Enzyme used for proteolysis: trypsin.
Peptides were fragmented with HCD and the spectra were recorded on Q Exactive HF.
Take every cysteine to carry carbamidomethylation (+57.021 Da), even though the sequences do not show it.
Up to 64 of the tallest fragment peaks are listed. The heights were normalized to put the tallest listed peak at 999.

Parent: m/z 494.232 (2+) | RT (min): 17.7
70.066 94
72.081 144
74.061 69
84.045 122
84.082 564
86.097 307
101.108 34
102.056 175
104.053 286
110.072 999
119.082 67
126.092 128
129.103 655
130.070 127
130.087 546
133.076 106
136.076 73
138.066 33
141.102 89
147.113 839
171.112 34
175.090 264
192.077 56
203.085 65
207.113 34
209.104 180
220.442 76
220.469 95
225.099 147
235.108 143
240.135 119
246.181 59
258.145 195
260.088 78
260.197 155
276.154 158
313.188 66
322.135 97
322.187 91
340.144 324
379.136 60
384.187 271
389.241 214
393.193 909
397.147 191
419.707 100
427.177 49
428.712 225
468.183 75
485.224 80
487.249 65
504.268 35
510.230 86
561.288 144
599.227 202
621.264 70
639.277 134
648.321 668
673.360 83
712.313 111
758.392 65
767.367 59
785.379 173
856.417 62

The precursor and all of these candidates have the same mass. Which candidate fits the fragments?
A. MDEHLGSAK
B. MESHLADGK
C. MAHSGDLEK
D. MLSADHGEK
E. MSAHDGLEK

Option C: MAHSGDLEK. For the b and y ions, the match counts are 3 for A, 3 for B, 15 for C, 5 for D and 9 for E.

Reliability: 99%
Peak assignments: 84.045 -> imm E-18 | 84.082 -> imm K-17 | 86.097 -> imm L/I | 101.108 -> imm K | 102.056 -> imm E | 104.053 -> imm M | 110.072 -> imm H | 129.103 -> y1-18 | 130.087 -> y1-17 | 147.113 -> y1 | 175.090 -> a2 | 203.085 -> b2 | 209.104 -> internal AH | 225.099 -> internal HS | 258.145 -> y2-18 | 260.088 -> internal SGD | 276.154 -> y2 | 322.135 -> b3-18 | 340.144 -> b3 | 384.187 -> y7-18^2 | 389.241 -> y3 | 393.193 -> y7^2 | 397.147 -> internal HSGD | 419.707 -> y8-18^2 | 427.177 -> b4 | 428.712 -> y8^2 | 485.224 -> precursor-18^2 | 504.268 -> y4 | 561.288 -> y5 | 599.227 -> b6 | 648.321 -> y6 | 712.313 -> b7 | 767.367 -> y7-18 | 785.379 -> y7 | 856.417 -> y8